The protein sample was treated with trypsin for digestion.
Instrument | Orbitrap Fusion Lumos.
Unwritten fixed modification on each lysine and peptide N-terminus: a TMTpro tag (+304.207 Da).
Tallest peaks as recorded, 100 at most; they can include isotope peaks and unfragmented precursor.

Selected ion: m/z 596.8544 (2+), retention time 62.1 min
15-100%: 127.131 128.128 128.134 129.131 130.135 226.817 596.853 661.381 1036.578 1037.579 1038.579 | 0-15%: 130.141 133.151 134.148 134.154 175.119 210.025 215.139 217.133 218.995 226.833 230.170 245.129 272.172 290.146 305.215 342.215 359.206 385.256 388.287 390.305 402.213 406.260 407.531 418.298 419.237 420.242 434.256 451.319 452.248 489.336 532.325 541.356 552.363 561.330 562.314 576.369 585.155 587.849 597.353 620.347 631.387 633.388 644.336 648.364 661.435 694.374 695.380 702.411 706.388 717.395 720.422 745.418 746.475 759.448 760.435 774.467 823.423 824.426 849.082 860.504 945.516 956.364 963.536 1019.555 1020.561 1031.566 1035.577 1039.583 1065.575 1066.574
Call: EQVIPFR
Confidence: 0.98
Monoisotopic mass: 1191.6936 Da
Intensity explained: 55%
Backbone bonds with an ion: 5 of 6
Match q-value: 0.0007
Measured neutral mass: 1191.694 Da
Annotation: 127.131: reporter, 128.128: reporter, 128.134: reporter, 129.131: reporter, 130.135: reporter, 130.141: reporter, 133.151: reporter, 134.148: reporter, 134.154: reporter, 175.119: y_1, 305.215: intact tag, 402.213: y_3-NH3, 406.260: a_1, 419.237: y_3, 420.242: y_3 M+1, 434.256: b_1, 532.325: y_4, 562.314: b_2, 587.849: p-H2O++, 596.853: p++, 597.353: p++ M+1, 631.387: y_5, 633.388: a_3, 661.381: b_3, 746.475: a_4, 759.448: y_6, 774.467: b_4